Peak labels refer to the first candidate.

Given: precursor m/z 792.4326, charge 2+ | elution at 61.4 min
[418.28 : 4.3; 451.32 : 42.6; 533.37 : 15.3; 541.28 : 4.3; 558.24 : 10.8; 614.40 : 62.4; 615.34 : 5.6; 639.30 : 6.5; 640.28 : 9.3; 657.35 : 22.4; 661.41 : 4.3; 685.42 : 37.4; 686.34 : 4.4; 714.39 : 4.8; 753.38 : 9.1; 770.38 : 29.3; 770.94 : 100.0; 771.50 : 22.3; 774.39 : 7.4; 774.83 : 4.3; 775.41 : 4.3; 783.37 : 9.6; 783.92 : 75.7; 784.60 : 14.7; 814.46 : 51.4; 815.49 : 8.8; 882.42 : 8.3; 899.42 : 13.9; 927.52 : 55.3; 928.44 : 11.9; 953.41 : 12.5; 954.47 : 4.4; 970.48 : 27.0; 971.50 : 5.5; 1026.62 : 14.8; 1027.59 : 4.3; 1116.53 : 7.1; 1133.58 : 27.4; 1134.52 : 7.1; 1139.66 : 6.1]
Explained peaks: 451.32 [y1+] | 541.28 [b5-NH3+] | 558.24 [b5+] | 614.40 [y2+] | 615.34 [y2+ 13C] | 639.30 [b6-H2O+] | 640.28 [b6-NH3+] | 657.35 [b6+] | 685.42 [y3+] | 686.34 [y3+ 13C] | 753.38 [b7-NH3+] | 770.38 [b7+] | 783.37 [precursor-H2O++] | 814.46 [y4+] | 815.49 [y4+ 13C] | 882.42 [b8-NH3+] | 899.42 [b8+] | 927.52 [y5+] | 928.44 [y5+ 13C] | 953.41 [b9-NH3+] | 954.47 [b9-NH3+ 13C] | 970.48 [b9+] | 971.50 [b9+ 13C] | 1026.62 [y6+] | 1027.59 [y6+ 13C] | 1116.53 [b10-NH3+] | 1133.58 [b10+] | 1134.52 [b10+ 13C] | 1139.66 [y7+]
Shortlist:
#1 NDSQLVIEAYK(+304.21) (prob. 0.99)
Calculated mass: 1582.8527 Da
Mass error: -1.3 ppm
Share of listed intensity explained: 67%
Bond coverage: 7 of 10
Source protein: Formin-binding protein 1 (FNBP1, Q96RU3)
Location: 263-273
Order not shown by the fragments: N1-Q4

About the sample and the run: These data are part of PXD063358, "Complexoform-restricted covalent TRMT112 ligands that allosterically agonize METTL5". Species: Homo sapiens. Experimental condition: strain: Ramos; material: cells; extract: streptavidin enrichment of probe-labelled proteins (protein-directed ABPP); method: TMT multiplex, MS3, Orbitrap; multiplexed conditions: DMSO or competitors FWG-1A, FWG-1B, FWG-2A, FWG-2B (50 µM, 3 h) followed by alkyne probes FWG-3A, FWG-3B, FWG-4A, FWG-4B (10 µM, 1 h); fraction: 05. The sample was digested using trypsin. Fragmentation technique: CID. Fragment masses are of low resolution, good to about 0.5 m/z.